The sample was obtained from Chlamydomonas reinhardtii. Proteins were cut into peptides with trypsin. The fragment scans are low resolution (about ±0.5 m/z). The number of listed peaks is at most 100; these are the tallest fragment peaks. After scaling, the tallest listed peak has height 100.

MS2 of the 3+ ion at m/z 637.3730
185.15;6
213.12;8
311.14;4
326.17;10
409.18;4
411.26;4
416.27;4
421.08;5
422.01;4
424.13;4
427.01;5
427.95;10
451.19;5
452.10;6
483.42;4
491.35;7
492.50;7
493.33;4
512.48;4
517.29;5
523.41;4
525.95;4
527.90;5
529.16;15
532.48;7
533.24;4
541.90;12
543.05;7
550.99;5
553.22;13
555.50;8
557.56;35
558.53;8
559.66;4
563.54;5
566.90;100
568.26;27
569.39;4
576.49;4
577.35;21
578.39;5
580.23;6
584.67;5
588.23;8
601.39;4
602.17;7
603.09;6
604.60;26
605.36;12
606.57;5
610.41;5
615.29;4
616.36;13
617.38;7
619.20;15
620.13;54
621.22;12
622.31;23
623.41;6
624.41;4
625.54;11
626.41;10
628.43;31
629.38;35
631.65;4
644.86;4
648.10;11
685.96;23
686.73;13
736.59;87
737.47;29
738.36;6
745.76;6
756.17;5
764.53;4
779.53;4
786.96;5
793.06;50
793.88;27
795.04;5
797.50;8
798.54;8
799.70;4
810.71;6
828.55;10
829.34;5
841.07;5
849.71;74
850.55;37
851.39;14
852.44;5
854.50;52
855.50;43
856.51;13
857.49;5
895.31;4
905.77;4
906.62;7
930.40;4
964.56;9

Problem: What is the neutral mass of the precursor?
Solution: Applying (m/z − 1.00728) × 3 yields 1909.097 Da.

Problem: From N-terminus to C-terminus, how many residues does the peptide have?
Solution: A total of 17 residues.

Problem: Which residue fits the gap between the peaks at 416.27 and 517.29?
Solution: A residue mass of 101.05, that of threonine (T), matches the observed gap of 101.02.

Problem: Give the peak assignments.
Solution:
mz,ion
416.27,y_4
517.29,y_5
616.36,y_6
828.55,y_8
557.56,y_10++
622.31,y_11++
685.96,y_12++
736.59,y_13++
793.06,y_14++
529.16,y_14+++
849.71,y_15++
566.90,y_15+++
604.60,y_16+++
213.12,b_2
326.17,b_3
797.50,b_7
541.90,b_9++
648.10,b_11++
185.15,a_2

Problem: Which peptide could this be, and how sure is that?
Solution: VLLITKEERPDVTLAGR
Match confidence: very high
Could also be: none

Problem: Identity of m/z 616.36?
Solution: m/z 616.36 is assigned as y_6, that is, the last 6 residues (VTLAGR), charge 1+.